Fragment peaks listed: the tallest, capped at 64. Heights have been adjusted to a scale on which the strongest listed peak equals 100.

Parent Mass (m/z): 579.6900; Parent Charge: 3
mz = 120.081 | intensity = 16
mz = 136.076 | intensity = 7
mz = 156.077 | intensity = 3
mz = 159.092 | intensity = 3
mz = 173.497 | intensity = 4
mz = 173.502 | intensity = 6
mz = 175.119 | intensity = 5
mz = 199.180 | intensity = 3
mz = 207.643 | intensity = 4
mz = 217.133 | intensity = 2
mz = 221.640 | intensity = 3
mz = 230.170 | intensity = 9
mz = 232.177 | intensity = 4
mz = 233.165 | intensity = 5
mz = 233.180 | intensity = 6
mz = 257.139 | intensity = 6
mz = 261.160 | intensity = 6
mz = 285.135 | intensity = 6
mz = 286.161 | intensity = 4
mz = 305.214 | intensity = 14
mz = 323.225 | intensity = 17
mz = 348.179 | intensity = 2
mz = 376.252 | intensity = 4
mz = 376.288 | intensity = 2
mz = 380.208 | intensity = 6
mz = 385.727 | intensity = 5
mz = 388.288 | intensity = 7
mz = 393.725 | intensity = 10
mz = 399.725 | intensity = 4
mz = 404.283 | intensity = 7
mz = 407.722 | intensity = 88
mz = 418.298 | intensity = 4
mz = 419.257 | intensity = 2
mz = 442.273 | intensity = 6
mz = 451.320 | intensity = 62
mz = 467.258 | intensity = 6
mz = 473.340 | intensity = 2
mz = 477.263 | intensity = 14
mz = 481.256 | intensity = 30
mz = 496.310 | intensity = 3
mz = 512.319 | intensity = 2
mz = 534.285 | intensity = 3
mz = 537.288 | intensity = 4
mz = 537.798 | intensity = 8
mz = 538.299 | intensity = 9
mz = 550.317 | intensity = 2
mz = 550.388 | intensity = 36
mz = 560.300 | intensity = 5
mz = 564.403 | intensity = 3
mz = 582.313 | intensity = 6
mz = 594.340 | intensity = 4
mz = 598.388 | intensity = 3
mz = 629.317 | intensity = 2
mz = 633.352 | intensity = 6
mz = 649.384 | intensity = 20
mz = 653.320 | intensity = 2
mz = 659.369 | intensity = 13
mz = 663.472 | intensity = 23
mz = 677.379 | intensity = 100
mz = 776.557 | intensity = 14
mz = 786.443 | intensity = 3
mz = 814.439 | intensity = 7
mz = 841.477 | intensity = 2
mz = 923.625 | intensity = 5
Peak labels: y1 at 451.320, y2 at 550.388, y3 at 663.472, y4 at 776.557, y5 at 923.625, b2 at 477.263, b4 at 677.379, b5 at 814.439, b5++ at 407.722, b6++ at 481.256, b7++ at 537.798, b8++ at 594.340, b3-H2O at 560.300, b4-H2O at 659.369, a3 at 550.317, a4 at 649.384, a5 at 786.443, internal-FL-CO at 233.165, internal-HF-CO at 257.139, internal-FL at 261.160, internal-HF at 285.135, imm. F at 120.081, tag ion at 305.214, b7++ iso1 at 538.299
Best candidate: [TMTpro]-GDTVHFLLVK[TMTpro] (confidence 99%)
Mods: a TMTpro tag on the N-terminus and a TMTpro tag on K10
Theoretical neutral mass: 1736.0482 Da
Bonds covered: 7 of 9
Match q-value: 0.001
Observed mass: 1736.048 Da

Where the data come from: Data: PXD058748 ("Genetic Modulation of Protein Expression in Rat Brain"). Organism(s): Rattus norvegicus. Conditions of this sample: material: whole brain. Protein cleavage by trypsin. Fragmentation was carried out by HCD, with Orbitrap Fusion as the instrument.